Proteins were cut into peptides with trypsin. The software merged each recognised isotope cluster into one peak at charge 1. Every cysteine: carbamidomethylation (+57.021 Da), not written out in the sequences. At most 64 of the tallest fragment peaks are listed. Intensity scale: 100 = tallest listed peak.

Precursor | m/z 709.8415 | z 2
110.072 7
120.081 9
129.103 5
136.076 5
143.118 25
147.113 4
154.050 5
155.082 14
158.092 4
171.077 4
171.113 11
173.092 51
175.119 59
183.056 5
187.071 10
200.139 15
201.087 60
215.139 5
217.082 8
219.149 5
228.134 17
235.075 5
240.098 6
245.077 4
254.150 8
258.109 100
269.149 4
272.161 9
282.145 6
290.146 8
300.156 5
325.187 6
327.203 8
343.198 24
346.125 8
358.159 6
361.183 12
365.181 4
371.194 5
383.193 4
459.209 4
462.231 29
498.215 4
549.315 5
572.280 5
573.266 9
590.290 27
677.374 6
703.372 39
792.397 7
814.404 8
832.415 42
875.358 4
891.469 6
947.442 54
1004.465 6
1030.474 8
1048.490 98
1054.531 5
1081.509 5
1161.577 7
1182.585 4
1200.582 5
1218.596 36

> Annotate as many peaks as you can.
175.12 -> y1 | 290.15 -> y2 | 361.18 -> y3 | 462.23 -> y4 | 590.29 -> y5 | 703.37 -> y6 | 832.42 -> y7 | 947.44 -> y8 | 1048.49 -> y9 | 1161.58 -> y10 | 1218.60 -> y11 | 201.09 -> b2 | 258.11 -> b3 | 371.19 -> b4 | 158.09 -> y1-NH3 | 572.28 -> y5-H2O | 573.27 -> y5-NH3 | 814.40 -> y7-H2O | 1030.47 -> y9-H2O | 1200.58 -> y11-H2O | 240.10 -> b3-H2O | 173.09 -> a2 | 343.20 -> a4 | 143.12 -> int(GL-CO) | 171.11 -> int(GL) | 187.07 -> int(EG) | 215.14 -> int(LT) | 217.08 -> int(TD) | 245.08 -> int(DE) | 254.15 -> int(GLT-H2O) | 272.16 -> int(GLT) | 282.15 -> int(EGL-H2O) | 300.16 -> int(EGL) | 346.13 -> int(TDE) | 358.16 -> int(DEL) | 459.21 -> int(LTDE)

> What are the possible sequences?
AEGLTDELQTADR
Est. probability: 0.99

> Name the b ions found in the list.
b2, b3 and b4.

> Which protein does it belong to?
SFRICE_005560 (SFRICE_005560, A0A2H1VT66, Spodoptera frugiperda), residues 22 to 34; it is shared, with other genes numbering 3.

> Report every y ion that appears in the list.
y1, y2, y3, y4, y5, y6, y7, y8, y9, y10 and y11.